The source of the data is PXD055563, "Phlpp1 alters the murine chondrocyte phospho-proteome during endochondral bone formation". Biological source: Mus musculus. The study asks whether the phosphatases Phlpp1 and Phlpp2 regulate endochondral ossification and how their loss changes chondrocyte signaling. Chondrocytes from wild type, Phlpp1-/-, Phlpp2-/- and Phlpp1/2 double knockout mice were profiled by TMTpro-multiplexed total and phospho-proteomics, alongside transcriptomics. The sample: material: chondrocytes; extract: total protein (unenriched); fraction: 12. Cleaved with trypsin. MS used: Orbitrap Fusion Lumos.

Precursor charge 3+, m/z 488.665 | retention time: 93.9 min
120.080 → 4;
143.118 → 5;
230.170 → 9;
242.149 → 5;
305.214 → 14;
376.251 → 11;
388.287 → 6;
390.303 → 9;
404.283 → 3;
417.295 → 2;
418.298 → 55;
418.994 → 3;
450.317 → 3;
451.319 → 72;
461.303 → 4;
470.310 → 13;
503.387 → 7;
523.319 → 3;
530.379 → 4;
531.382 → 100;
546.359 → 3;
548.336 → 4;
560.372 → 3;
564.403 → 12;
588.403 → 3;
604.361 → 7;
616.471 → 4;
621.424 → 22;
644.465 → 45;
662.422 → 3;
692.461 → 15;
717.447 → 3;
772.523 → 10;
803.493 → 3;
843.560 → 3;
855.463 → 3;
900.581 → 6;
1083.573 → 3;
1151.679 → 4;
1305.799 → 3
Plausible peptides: {"(tmtpro)-LIIQAGIK(tmtpro)": "99%"}
Modifications: a TMTpro tag on the N-terminus and a TMTpro tag on K8; Calculated mass: 1462.9732 Da; Cleavages seen: 7 of 7; Species: Mus musculus; Measured neutral mass: 1462.973 Da; Residues the ladder does not order: none
Peaks accounted for:
242.149 → int IQ
305.214 → intact tag
390.303 → a1+
418.298 → b1+
451.319 → y1+
503.387 → a2+
531.382 → b2+
564.403 → y2+
616.471 → a3+
621.424 → y3+
644.465 → b3+
692.461 → y4+
772.523 → b4+
803.493 → y5-NH3+
843.560 → b5+
900.581 → b6+